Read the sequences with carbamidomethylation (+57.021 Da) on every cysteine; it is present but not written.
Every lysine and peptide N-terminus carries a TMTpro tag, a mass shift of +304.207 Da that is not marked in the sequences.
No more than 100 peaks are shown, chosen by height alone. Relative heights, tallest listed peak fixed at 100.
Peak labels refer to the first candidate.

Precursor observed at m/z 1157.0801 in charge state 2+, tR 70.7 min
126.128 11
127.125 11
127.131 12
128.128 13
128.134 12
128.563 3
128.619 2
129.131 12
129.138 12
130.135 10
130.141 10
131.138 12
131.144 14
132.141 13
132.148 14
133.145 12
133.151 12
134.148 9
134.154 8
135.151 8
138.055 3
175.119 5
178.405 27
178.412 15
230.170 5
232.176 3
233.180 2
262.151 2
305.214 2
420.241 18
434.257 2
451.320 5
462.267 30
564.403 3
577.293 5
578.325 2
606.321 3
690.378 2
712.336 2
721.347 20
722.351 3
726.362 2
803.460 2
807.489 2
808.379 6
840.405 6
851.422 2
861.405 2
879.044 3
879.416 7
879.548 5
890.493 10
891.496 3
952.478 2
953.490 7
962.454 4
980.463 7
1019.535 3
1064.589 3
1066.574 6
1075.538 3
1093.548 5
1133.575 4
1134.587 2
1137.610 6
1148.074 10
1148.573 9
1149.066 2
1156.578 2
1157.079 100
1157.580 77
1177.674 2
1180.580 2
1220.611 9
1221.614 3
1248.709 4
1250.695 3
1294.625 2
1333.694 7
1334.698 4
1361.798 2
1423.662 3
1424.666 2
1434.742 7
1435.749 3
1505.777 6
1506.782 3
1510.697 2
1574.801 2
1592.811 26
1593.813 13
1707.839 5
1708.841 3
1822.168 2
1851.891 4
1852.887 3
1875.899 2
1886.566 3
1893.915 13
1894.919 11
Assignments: 175.119 y1 +R, 262.151 y2 +S, 462.267 y4 +TV, 577.293 y5 +D, 690.378 y6 +L, 803.460 y7 +L, 890.493 y8 +S, 1019.535 y9 +E, 1133.575 y10 +N, 1220.611 y11 +S, 1333.694 y12 +L, 1434.742 y13 +T, 1505.777 y14 +A, 1592.811 y15 +S, 1707.839 y16 +D, 1893.915 y17 +W, 420.241 b1 +D, 606.321 b2 +W, 721.347 b3 +D, 808.379 b4 +S, 879.416 b5 +A, 980.463 b6 +T, 1093.548 b7 +L, 1180.580 b8 +S, 1294.625 b9 +N, 1423.662 b10 +E, 1510.697 b11 +S, 1851.891 b14 +LLD, 1574.801 y15-H2O, 1875.899 y17-H2O, 861.405 b5-H2O, 962.454 b6-H2O, 1075.538 b7-H2O, 578.325 a2, 851.422 a5, 1148.074 parent-H2O(2+), 1157.079 parent(2+), 305.214 tag ion, 126.128 tag reporter, 127.125 tag reporter, 127.131 tag reporter, 128.128 tag reporter, 128.134 tag reporter, 129.131 tag reporter, 129.138 tag reporter, 130.135 tag reporter, 130.141 tag reporter, 131.138 tag reporter, 131.144 tag reporter, 132.141 tag reporter, 132.148 tag reporter, 133.145 tag reporter, 133.151 tag reporter, 134.148 tag reporter, 134.154 tag reporter, 135.151 tag reporter, 722.351 b3 M+1, 891.496 y8 M+1, 1134.587 y10 M+1, 1148.573 parent-H2O(2+) M+1, 1149.066 parent-H2O(2+) M+2, 1157.580 parent(2+) M+1, 1221.614 y11 M+1, 1334.698 y12 M+1, 1424.666 b10 M+1, 1435.749 y13 M+1, 1506.782 y14 M+1, 1593.813 y15 M+1, 1708.841 y16 M+1, 1852.887 b14 M+1, 1894.919 y17 M+1
Proposed sequence: DWDSATLSNESLLDTVSR - 0.99
Theoretical neutral mass: 2312.1457 Da; Mass error: -0.0 ppm; Bonds covered: 16 of 17; From protein: Probable E3 ubiquitin-protein ligase HERC1 (HERC1, Q15751); Precursor neutral mass: 2312.146 Da

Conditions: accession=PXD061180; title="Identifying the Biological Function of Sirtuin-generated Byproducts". The sample originates from Homo sapiens. The digesting enzyme was trypsin. Tandem mass spectra were obtained on Orbitrap Fusion Lumos by means of HCD fragmentation.